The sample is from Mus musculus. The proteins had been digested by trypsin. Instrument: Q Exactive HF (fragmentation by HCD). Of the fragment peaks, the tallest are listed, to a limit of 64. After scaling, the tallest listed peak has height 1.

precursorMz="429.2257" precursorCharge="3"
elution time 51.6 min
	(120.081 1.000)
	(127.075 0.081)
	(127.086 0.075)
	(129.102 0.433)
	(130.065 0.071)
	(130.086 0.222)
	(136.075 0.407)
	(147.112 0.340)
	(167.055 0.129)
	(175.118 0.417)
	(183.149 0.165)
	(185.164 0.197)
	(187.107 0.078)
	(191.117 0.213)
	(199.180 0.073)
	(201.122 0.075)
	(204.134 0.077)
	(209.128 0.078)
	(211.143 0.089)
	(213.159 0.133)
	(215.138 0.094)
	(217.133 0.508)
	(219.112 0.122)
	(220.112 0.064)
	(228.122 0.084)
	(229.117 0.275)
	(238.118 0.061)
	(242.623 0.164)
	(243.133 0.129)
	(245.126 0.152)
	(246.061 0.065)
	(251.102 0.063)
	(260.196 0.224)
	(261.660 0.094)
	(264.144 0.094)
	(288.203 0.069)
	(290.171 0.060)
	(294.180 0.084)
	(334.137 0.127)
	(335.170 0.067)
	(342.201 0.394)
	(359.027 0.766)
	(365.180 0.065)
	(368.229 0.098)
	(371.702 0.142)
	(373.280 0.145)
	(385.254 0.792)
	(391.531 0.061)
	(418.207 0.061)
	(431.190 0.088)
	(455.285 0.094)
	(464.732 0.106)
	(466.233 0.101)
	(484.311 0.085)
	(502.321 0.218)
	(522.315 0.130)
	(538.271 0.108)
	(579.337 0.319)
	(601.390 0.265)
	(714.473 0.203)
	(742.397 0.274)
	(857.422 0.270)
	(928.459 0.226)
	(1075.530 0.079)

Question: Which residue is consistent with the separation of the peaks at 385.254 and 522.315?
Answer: It works out to 137.061, which fits histidine (H) (residue mass 137.059).

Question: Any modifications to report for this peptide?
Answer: None to report.

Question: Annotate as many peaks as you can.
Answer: y1 at 175.118, y2 at 288.203, y3 at 385.254, y4 at 522.315, y4^2+ at 261.660, y5 at 579.337, y5^2+ at 290.171, y6 at 742.397, y6^2+ at 371.702, y7 at 857.422, y8 at 928.459, y8^2+ at 464.732, y9 at 1075.530, y9^2+ at 538.271, y10^3+ at 391.531, b2 at 211.143, y3-NH3 at 368.229, a2 at 183.149, internal FA-CO at 191.117, internal PF-CO at 217.133, internal FA at 219.112, internal PF at 245.126, internal FAD at 334.137, internal PFAD at 431.190, imm F at 120.081, imm Y at 136.075

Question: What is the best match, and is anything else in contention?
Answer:
* LPFADYGHPLR | 99%